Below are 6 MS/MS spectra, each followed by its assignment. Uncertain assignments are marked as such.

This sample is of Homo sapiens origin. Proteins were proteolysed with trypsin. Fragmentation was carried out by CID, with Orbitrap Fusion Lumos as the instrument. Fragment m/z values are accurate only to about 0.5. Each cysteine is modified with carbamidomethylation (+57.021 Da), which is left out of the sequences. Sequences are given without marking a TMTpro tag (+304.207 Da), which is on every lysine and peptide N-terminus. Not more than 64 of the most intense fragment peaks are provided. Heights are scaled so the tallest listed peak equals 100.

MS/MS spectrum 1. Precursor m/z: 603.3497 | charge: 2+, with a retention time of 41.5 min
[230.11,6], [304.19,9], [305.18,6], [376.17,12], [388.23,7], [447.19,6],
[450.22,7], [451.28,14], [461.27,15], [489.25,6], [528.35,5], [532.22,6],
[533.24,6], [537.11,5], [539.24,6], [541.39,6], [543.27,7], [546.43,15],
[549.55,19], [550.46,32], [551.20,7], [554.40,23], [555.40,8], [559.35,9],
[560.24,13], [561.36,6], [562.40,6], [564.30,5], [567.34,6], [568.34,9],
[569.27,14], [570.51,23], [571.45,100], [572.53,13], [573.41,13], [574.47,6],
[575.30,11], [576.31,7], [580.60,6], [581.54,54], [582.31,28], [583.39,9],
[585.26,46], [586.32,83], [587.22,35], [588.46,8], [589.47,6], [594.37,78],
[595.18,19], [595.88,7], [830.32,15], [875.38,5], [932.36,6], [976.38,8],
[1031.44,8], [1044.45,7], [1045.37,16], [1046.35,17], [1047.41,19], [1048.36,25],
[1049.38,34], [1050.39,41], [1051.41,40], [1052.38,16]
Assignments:
y4++: 230.11
y7 +LEE: 830.32
b1 +A: 376.17
b2 +L: 489.25
b6: 875.38
b7 +R: 1031.44
a2: 461.27
prec-H2O++: 594.37
Assignment: ALEEGARR
Match confidence: 75%
Other contenders: none

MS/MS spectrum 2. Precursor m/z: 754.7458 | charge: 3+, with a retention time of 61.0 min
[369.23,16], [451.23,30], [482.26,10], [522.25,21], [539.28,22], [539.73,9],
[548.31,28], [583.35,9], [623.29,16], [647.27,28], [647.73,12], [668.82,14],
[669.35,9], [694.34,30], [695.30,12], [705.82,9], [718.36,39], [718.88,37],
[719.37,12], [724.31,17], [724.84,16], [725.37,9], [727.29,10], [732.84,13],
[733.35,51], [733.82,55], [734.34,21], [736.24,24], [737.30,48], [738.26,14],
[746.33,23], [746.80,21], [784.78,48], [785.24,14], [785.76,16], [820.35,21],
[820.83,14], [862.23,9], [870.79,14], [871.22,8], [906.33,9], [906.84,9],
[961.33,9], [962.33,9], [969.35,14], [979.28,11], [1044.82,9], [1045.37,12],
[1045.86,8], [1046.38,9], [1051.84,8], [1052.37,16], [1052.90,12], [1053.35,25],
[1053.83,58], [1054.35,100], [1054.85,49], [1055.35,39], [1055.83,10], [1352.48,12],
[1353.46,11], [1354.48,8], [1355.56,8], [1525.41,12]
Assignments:
y1 +K: 451.23
y2 +A: 522.25
y3 +T: 623.29
y4 +A: 694.34
y6 +CD: 969.35
b1 +K: 737.30
b1++: 369.23
b3++ +PE: 482.26
b4++ +N: 539.28
b6++ +SE: 647.27
b7++ +C: 727.29
b8++ +D: 784.78
b9++ +A: 820.35
b10++ +T: 870.79
b11++ +A: 906.84
b7-H2O++: 718.36
y4 isotope: 695.30
b1 isotope: 738.26
Assignment: KPENSECDATAK
Match confidence: 99%
Other contenders: none
PTMs: only the fixed ones
Share of listed intensity explained: 31%

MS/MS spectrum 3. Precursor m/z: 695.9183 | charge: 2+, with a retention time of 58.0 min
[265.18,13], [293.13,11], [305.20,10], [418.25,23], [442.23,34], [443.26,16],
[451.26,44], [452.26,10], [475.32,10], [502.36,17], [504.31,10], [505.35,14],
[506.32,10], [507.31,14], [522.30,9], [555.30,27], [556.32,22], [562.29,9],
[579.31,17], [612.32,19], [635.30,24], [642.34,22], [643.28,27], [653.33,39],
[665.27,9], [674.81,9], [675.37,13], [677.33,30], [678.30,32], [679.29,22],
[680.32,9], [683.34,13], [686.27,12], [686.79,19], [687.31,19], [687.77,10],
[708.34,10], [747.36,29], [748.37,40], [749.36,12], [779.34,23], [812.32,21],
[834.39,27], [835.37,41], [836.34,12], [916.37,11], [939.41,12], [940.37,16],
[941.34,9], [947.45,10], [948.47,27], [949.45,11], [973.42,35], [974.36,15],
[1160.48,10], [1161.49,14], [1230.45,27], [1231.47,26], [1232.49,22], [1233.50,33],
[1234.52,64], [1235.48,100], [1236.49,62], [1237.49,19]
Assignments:
y1 +K: 451.26
y2 +Q: 579.31
y3 +E: 708.34
y4 +A: 779.34
y5 +H: 916.37
y6 +G: 973.42
b1 +L: 418.25
b2 +G: 475.32
b3 +H: 612.32
b4 +A: 683.34
b5 +E: 812.32
b6 +Q: 940.37
y2-NH3: 562.29
b4-H2O: 665.27
prec-H2O++: 686.79
y1 isotope: 452.26
b6 isotope: 941.34
y6 isotope: 974.36
Assignment: LGHAEQK
Match confidence: 99%
Other contenders: none
PTMs: only the fixed ones
Share of listed intensity explained: 23%

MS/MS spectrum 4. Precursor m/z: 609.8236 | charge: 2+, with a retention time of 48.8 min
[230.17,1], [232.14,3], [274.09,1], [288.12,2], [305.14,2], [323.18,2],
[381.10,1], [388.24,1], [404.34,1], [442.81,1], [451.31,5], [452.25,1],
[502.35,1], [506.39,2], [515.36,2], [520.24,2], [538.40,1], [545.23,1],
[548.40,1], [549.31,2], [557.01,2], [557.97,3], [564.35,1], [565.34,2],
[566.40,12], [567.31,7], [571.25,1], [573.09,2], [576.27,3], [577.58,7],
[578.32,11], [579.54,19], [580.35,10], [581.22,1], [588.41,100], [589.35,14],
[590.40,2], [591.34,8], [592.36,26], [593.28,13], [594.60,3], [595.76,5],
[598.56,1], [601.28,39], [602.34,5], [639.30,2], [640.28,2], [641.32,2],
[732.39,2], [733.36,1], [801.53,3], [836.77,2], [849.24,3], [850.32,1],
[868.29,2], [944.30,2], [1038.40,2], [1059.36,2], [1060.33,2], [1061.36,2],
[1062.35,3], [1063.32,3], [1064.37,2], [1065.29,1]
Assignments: no assignments
Assignment: no peptide assigned

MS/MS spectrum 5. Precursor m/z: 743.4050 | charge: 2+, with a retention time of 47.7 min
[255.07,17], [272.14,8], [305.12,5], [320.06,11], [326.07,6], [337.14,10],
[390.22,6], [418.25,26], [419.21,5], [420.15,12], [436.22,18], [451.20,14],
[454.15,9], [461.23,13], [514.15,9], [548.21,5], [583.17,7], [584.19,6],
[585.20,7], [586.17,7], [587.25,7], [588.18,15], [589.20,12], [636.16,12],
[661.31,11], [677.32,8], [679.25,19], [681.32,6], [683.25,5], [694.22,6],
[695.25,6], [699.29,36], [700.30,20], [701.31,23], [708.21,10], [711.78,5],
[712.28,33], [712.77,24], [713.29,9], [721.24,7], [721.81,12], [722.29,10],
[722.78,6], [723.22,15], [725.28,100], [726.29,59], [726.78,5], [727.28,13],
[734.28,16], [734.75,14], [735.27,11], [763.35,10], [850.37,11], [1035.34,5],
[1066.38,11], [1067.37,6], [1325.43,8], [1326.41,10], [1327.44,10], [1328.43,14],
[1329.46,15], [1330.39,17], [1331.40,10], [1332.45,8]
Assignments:
y1 +K: 451.20
y4 +PSQ: 763.35
y5 +S: 850.37
y7 +SE: 1066.38
b1 +D: 420.15
b3 +SE: 636.16
b4 +S: 723.22
b7 +PSQ: 1035.34
a4: 695.25
prec-H2O++: 734.28
y7 isotope: 1067.37
Assignment: DSESPSQK
Match confidence: 40%
Other contenders: none

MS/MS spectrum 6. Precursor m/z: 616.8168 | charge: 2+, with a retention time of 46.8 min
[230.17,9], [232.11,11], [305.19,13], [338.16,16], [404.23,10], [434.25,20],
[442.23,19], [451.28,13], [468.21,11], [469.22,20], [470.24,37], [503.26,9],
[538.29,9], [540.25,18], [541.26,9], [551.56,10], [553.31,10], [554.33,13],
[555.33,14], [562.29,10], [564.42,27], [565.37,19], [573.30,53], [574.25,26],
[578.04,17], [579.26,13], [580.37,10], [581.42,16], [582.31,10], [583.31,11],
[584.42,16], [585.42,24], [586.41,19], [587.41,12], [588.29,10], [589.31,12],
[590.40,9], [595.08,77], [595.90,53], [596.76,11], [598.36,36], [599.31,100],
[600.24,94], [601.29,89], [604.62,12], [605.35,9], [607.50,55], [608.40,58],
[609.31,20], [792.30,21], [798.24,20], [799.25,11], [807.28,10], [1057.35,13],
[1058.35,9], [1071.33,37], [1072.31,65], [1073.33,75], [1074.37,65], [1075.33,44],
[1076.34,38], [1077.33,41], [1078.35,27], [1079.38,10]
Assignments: no assignments
Assignment: no reliable match